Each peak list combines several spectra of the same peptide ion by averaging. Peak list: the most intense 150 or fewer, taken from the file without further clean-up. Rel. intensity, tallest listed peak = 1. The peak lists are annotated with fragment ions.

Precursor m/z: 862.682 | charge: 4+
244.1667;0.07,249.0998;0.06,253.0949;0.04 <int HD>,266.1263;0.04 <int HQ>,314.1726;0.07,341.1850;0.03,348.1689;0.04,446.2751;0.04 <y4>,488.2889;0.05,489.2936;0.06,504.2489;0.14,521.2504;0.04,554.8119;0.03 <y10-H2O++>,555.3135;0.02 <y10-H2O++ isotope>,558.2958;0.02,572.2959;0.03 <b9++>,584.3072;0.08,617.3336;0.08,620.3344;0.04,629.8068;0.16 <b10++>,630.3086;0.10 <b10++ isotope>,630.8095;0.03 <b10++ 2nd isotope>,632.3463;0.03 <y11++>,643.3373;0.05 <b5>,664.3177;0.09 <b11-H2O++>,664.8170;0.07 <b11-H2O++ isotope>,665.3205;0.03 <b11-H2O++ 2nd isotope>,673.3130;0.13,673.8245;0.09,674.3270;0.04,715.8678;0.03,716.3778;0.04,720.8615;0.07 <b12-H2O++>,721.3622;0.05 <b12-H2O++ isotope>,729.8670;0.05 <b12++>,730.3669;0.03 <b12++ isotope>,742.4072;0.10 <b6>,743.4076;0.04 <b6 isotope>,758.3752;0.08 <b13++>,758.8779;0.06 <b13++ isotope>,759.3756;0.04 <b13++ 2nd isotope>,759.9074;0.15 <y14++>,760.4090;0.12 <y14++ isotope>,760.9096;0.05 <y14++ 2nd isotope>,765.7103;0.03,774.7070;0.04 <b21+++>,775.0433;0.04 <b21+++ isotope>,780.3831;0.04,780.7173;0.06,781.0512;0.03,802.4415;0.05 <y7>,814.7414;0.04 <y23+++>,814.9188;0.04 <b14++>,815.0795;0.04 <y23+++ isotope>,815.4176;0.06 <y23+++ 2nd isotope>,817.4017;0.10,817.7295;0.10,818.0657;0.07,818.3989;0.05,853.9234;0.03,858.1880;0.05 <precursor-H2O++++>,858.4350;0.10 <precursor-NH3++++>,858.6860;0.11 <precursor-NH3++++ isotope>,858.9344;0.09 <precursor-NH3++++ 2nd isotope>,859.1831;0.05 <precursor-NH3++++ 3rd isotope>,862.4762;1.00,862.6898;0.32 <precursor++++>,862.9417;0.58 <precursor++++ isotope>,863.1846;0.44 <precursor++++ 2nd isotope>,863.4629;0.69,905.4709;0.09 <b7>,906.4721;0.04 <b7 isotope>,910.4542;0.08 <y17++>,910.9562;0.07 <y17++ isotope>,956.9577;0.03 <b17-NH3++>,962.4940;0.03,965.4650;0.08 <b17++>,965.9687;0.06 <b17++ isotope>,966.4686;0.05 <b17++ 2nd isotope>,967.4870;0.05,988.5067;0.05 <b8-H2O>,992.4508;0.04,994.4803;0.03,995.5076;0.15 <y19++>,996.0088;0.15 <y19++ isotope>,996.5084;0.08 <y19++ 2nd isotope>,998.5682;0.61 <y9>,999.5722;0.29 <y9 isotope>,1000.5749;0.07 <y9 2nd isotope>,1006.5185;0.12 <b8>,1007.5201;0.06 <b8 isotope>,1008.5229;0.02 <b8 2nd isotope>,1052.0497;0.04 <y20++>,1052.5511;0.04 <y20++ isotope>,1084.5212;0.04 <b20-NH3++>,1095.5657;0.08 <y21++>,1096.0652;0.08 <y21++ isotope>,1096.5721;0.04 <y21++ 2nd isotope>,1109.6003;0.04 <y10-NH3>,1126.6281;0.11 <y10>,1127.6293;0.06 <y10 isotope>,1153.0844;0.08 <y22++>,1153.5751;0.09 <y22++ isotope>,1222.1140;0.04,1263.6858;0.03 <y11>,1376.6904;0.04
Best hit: QRQVMVYTHDSIGLGEDGPTHQPVEQVASLR (near certain)
Modifications: none
Molecular formula: C147H235N45O49S
Monoisotopic mass: 3446.7001 Da
Intensity explained: 65%
Backbone bonds with an ion: 16 of 30
Protein's organism: Escherichia coli

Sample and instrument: The sample analysed here came from Escherichia coli. Which fragmentation method? HCD.